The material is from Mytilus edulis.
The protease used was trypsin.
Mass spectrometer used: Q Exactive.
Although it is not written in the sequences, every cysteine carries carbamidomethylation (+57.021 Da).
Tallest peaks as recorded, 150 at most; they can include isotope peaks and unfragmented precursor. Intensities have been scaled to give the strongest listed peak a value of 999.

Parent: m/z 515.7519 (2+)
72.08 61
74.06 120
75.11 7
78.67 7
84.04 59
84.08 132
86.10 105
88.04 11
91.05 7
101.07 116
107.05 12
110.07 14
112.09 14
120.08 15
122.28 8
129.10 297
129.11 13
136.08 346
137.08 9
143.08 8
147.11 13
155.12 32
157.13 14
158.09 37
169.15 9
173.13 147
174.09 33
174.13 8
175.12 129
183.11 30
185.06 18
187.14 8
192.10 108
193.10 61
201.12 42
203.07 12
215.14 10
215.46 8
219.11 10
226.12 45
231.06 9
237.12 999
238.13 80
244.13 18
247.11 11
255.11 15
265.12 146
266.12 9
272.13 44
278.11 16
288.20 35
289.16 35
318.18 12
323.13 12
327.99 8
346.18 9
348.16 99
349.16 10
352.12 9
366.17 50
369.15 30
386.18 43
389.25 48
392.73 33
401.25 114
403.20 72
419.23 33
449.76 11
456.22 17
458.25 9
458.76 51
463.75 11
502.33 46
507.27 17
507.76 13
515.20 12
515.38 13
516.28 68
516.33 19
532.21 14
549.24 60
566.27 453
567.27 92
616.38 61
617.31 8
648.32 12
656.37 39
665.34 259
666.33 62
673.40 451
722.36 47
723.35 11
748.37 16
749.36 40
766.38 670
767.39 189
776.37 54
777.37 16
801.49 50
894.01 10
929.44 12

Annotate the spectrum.
175.12 [y1] | 289.16 [y2] | 403.20 [y3] | 566.27 [y4] | 665.34 [y5] | 766.38 [y6] | 929.44 [y7] | 265.12 [b2] | 366.17 [b3] | 158.09 [y1-NH3] | 272.13 [y2-NH3] | 386.18 [y3-NH3] | 549.24 [y4-NH3] | 748.37 [y6-H2O] | 749.36 [y6-NH3] | 456.22 [y7-H2O(2+)] | 247.11 [b2-H2O] | 348.16 [b3-H2O] | 74.06 [a1] | 237.12 [a2] | 173.13 [internal TV-CO] | 183.11 [internal TV-H2O] | 201.12 [internal TV] | 278.11 [internal YN] | 72.08 [imm(V)] | 112.09 [imm(R-NH3)] | 129.11 [imm(R)] | 136.08 [imm(Y)] | 137.08 [imm(Y) isotope] | 174.13 [internal TV-CO isotope] | 238.13 [a2 isotope] | 266.12 [b2 isotope] | 349.16 [b3-H2O isotope] | 567.27 [y4 isotope] | 666.33 [y5 isotope] | 767.39 [y6 isotope]

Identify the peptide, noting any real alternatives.
TYTVYNNR [99%]

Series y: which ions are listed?
y1, y2, y3, y4, y5, y6 and y7.

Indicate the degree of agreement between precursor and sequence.
Using the theoretical m/z of 515.7513, one obtains an error of +1.2 ppm.

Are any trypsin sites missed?
No.

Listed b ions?
b2 and b3.